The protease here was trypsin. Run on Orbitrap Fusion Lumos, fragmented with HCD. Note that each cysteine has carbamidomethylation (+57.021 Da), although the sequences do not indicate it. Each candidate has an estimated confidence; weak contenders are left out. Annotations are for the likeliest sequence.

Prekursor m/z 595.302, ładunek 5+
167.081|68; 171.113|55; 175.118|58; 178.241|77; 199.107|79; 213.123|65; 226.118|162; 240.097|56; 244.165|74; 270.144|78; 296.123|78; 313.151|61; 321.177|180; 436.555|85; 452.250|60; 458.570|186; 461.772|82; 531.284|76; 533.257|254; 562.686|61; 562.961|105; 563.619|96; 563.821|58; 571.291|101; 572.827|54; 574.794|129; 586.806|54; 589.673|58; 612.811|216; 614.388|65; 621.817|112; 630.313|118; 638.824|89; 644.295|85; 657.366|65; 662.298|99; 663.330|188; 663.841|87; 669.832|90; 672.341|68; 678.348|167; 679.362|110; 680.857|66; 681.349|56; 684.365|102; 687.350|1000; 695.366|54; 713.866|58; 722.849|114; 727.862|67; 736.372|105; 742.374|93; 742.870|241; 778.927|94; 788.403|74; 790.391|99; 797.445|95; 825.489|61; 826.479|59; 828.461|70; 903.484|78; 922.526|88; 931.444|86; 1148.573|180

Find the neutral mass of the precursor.
Subtract 1.00728 from the m/z and multiply the result by 5: 2971.474 Da.

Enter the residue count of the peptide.
Its length is 27 residues.

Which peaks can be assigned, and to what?
687.35 = y(13)++, 533.26 = y(5)+, 742.87 = y(14)-NH3++, 612.81 = b(11)-H2O++, 663.33 = b(12)-H2O++, 458.57 = y(13)+++, 321.18 = y(3)+, 1148.57 = y(11)+, 678.35 = y(13)-H2O++, 226.12 = int(PQ), 574.79 = y(11)++, 630.31 = y(12)-NH3++, 621.82 = b(11)++, 736.37 = b(13)++, 571.29 = b(10)++, 790.39 = y(7)+, 662.30 = y(6)+, 742.37 = y(14)-H2O++, 638.82 = y(12)++, 931.44 = b(8)+, 644.30 = y(6)-H2O+, 199.11 = b(2)+, 270.14 = b(3)+, 903.48 = y(8)+, 531.28 = y(10)++, 672.34 = b(12)++, 727.86 = b(13)-NH3++, 313.15 = int(PQS), 452.25 = y(8)++, 681.35 = y(19)+++, 171.11 = a(2)+, 572.83 = b(11)-H3PO4++

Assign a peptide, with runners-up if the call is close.
TPALS(+79.97)PQRPLTTQQPQSGTLKEPDSSK (prob. 95%)